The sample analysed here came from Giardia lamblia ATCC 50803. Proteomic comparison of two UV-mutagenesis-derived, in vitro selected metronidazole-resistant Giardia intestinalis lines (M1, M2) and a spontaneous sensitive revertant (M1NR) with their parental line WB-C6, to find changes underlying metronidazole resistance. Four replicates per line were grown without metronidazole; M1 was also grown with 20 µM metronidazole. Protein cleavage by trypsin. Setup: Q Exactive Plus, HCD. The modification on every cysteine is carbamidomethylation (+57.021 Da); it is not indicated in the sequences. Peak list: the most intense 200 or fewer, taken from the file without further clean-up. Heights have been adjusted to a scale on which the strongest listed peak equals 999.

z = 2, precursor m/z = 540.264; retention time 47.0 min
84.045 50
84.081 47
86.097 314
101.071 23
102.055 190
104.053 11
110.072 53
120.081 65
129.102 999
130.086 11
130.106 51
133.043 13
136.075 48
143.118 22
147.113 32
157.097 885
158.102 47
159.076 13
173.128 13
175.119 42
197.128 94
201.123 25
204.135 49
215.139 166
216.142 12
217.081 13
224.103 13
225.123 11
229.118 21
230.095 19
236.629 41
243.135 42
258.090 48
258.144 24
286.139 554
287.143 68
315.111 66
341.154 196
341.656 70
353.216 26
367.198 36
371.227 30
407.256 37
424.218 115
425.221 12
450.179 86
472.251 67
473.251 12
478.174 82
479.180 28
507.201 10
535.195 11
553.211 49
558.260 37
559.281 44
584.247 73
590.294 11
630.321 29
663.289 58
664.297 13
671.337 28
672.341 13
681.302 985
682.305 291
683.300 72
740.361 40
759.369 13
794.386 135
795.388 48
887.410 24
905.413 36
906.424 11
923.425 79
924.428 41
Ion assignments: y1 +K 147.11, y2 +G 204.14, y3 +Y 367.20, y4 +G 424.22, y5 +C 584.25, y6 +P 681.30, y6²⁺ 341.15, y7 +I 794.39, y8 +E 923.43, b2 +GV 157.10, b3 +E 286.14, y1-NH3 130.09, y8-H2O 905.41, a2 129.10, a3 258.14, int VE-CO 201.12, int EI-CO 215.14, int EI-H2O 225.12, int VE 229.12, int PC-CO 230.10, int EI 243.14, int PC 258.09, int PCG 315.11, int PCGY 478.17, int PCGYG 535.20, imm(E-H2O) 84.05, imm(K-NH3) 84.08, imm(L/I) 86.10, imm(E) 102.06, imm(C(cam)) 133.04, imm(Y) 136.08, a2+i 130.11, b2+i 158.10, int EI-CO+i 216.14, b3+i 287.14, y6²⁺+i 341.66, y4+i 425.22, int PCGY+i 479.18, y6+i 682.31, y7+i 795.39, y8-H2O+i 906.42, y8+i 924.43
Likeliest peptide: GVEIPCGYGK (prob. 0.99)
Modified residues: only the fixed ones | Formula: C47H74N12O15S | Calculated mass: 1078.5117 Da | Share of listed intensity explained: 85% | Bond coverage: 8 of 9 | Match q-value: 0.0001 | Protein: Uncharacterized protein (GL50803_009861, A8BL74) | Protein positions: 43-52 | Protein's organism: Giardia intestinalis | Order not fixed by the main ion series: G1-V2